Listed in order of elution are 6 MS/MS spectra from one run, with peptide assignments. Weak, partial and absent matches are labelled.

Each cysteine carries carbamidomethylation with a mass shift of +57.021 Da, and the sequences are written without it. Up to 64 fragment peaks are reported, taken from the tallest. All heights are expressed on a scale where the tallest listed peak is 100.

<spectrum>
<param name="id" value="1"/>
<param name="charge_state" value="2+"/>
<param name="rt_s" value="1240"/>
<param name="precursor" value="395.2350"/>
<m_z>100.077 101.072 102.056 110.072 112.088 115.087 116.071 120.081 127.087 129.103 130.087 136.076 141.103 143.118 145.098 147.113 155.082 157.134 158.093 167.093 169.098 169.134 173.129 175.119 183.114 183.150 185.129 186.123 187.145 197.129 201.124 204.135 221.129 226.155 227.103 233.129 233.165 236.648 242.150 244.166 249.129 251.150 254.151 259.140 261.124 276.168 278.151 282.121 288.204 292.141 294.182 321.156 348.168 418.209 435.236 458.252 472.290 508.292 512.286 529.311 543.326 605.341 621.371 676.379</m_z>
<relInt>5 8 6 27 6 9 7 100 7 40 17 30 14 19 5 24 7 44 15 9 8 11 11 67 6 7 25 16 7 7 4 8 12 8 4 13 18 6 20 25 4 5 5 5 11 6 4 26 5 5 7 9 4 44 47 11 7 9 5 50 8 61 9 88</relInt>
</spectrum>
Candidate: IAGIPYR
Match confidence: 80%
Ions assigned:
  676.379 y6
  175.119 y1
  605.341 y5
  435.236 y3
  418.209 y3-NH3
  157.134 a2
  136.076 immonium Y
  185.129 b2
  242.150 b3
  158.093 y1-NH3
  233.129 internal-PY-CO
  261.124 internal-PY
  321.156 y2-NH3
  112.088 immonium R-NH3

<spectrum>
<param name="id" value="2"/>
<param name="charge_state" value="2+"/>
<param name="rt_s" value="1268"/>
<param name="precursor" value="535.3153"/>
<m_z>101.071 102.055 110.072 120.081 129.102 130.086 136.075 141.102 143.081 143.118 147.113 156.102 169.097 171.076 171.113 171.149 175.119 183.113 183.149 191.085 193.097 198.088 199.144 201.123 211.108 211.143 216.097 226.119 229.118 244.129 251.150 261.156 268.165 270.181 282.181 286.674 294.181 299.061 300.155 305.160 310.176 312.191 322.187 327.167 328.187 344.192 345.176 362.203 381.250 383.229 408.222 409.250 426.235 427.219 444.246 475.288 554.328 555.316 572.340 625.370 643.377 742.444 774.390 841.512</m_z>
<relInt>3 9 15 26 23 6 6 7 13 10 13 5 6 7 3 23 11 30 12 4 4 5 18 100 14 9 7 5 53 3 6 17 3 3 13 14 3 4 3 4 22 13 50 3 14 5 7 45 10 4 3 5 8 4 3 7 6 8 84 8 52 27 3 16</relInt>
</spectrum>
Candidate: EVVVAPITNK
Match confidence: 99%
Ions assigned:
  201.123 a2
  572.340 y5
  229.118 b2
  643.377 y6
  362.203 y3
  742.444 y7
  129.102 y1-H2O
  171.149 internal-VV-CO
  310.176 b3-H2O
  199.144 internal-VV
  261.156 y2
  841.512 y8
  286.674 y5++
  328.187 b3
  211.108 b2-H2O
  282.181 internal-API
  147.113 y1
  312.191 internal-PIT
  183.149 internal-PI-CO
  143.118 internal-VA-CO
  381.250 internal-VAPI
  211.143 internal-PI
  102.055 a1
  555.316 y5-NH3
  426.235 internal-PITN
  625.370 y6-H2O
  345.176 y3-NH3
  141.102 internal-AP-CO
  216.097 internal-TN
  475.288 y4
  130.086 y1-NH3
  554.328 y5-H2O
  169.097 internal-AP
  198.088 internal-TN-H2O
  344.192 y3-H2O
  383.229 internal-APIT
  270.181 internal-VVA
  244.129 y2-NH3
  171.113 internal-VA
  268.165 internal-VAP
  294.181 internal-PIT-H2O

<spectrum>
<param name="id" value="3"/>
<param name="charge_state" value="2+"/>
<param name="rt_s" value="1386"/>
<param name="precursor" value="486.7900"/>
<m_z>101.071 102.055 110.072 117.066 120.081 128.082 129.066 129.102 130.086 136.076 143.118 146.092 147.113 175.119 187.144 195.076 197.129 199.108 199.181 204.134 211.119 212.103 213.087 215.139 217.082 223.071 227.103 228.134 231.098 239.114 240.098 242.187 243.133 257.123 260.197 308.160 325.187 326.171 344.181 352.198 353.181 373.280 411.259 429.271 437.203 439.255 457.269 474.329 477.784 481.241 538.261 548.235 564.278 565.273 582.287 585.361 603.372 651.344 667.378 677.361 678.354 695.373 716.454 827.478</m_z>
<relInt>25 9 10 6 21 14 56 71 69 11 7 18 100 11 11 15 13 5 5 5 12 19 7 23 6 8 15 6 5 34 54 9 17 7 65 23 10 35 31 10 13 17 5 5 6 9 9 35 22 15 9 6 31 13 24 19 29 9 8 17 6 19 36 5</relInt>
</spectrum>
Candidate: QQLETLLK
Match confidence: 99%
Ions assigned:
  147.113 y1
  129.102 y1-H2O
  130.086 y1-NH3
  260.197 y2
  240.098 b2-NH3
  716.454 y6
  326.171 internal-LET-H2O
  474.329 y4
  239.114 b2-H2O
  344.181 internal-LET
  603.372 y5
  101.071 a1
  582.287 b5-H2O
  215.139 internal-TL
  477.784 p-H2O++
  585.361 y5-H2O
  695.373 b6-H2O
  373.280 y3
  243.133 internal-LE
  481.241 b4-H2O
  197.129 internal-TL-H2O
  353.181 b3-NH3
  187.144 internal-TL-CO
  352.198 b3-H2O
  457.269 internal-LETL
  102.055 immonium E
  242.187 y2-H2O
  257.123 b2
  213.087 internal-ET-H2O
  231.098 internal-ET

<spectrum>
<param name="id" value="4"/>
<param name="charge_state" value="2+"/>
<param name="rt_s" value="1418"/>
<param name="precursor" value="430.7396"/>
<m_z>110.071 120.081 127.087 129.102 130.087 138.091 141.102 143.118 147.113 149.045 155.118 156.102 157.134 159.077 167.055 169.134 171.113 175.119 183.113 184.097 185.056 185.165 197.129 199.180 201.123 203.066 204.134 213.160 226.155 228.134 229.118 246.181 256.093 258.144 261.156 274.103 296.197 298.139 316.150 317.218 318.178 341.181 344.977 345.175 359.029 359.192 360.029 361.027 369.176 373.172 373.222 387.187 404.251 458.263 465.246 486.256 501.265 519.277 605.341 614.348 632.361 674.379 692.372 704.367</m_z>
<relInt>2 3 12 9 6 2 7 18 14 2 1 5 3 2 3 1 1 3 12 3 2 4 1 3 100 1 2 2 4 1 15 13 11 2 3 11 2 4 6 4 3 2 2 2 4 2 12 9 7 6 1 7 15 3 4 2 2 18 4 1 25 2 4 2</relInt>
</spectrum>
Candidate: DLIDSAVK
Match confidence: 98%
Ions assigned:
  201.123 a2
  632.361 y6
  143.118 internal-AV-CO
  519.277 y5
  229.118 b2
  404.251 y4
  147.113 y1
  246.181 y2
  274.103 internal-DSA
  256.093 internal-DSA-H2O
  129.102 y1-H2O
  387.187 internal-IDSA
  130.087 y1-NH3
  373.172 internal-DSAV
  316.150 internal-IDS
  317.218 y3
  298.139 internal-IDS-H2O
  501.265 y5-H2O
  185.056 internal-DS-H2O
  159.077 internal-SA
  258.144 internal-SAV
  203.066 internal-DS
  171.113 internal-AV
  614.348 y6-H2O

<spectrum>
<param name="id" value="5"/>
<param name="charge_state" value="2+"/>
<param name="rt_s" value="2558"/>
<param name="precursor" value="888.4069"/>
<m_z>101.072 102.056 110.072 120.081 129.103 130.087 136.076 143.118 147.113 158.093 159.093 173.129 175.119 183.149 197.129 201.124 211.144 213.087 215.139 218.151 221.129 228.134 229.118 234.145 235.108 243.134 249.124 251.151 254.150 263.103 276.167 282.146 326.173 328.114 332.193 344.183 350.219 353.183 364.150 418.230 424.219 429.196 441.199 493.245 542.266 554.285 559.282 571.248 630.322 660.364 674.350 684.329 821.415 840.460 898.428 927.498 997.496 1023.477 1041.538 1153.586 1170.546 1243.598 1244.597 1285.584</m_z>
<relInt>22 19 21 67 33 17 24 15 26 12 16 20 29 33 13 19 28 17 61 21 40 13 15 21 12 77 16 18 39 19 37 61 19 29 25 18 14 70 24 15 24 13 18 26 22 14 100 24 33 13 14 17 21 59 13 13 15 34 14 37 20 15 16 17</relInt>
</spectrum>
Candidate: LETFDFSDFDNLNAK
Match confidence: 99%
Ions assigned:
  243.134 b2
  120.081 immonium F
  215.139 a2
  1023.477 y9
  129.103 y1-H2O
  147.113 y1
  332.193 y3
  364.150 internal-TFD
  218.151 y2
  821.415 y7
  1170.546 y10
  102.056 immonium E
  326.173 b3-H2O
  201.124 y2-NH3
  344.183 b3
  130.087 y1-NH3
  1285.584 y11
  674.350 y6

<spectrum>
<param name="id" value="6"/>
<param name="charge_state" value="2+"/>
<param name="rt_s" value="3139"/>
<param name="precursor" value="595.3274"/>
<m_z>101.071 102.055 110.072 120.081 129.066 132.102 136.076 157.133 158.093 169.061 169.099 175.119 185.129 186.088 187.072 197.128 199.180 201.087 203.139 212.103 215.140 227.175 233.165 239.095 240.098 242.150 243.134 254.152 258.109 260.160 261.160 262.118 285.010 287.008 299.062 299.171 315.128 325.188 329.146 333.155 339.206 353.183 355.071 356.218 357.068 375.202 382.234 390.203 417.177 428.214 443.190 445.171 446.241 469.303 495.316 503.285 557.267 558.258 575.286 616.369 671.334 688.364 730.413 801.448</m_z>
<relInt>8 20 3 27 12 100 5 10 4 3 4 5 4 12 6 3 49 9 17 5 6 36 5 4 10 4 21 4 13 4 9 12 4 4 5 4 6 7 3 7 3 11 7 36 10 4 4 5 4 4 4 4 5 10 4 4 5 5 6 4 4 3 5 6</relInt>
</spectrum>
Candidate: LLELFNAEGAI
Match confidence: 98%
Ions assigned:
  132.102 y1
  199.180 a2
  227.175 b2
  356.218 b3
  120.081 immonium F
  243.134 internal-LE
  102.055 immonium E
  203.139 y2
  258.109 internal-AEG
  262.118 internal-FN
  129.066 internal-GA
  186.088 internal-NA
  469.303 b4
  240.098 internal-AEG-H2O
  261.160 internal-LF
  201.087 internal-AE
  101.071 internal-GA-CO
  333.155 internal-FNA
  801.448 b7
  187.072 internal-EG
  315.128 internal-NAE
  215.140 internal-LE-CO
  390.203 internal-ELF
  730.413 b6
  233.165 internal-LF-CO
  446.241 internal-LFNA
  616.369 b5
  375.202 internal-LFN
  185.129 y2-H2O
  503.285 internal-LELF
  242.150 y3-H2O
  158.093 internal-NA-CO
  260.160 y3
  329.146 internal-AEGA
  169.061 internal-EG-H2O

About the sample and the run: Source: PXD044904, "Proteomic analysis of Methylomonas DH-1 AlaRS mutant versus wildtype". Sample origin: Methylomonas sp. Experimental condition: strain: DH-1; material: cells; medium: nitrate mineral salts medium with 20% methane. Enzyme used for proteolysis: trypsin. Spectra were acquired by HCD fragmentation; the instrument was Q Exactive Plus.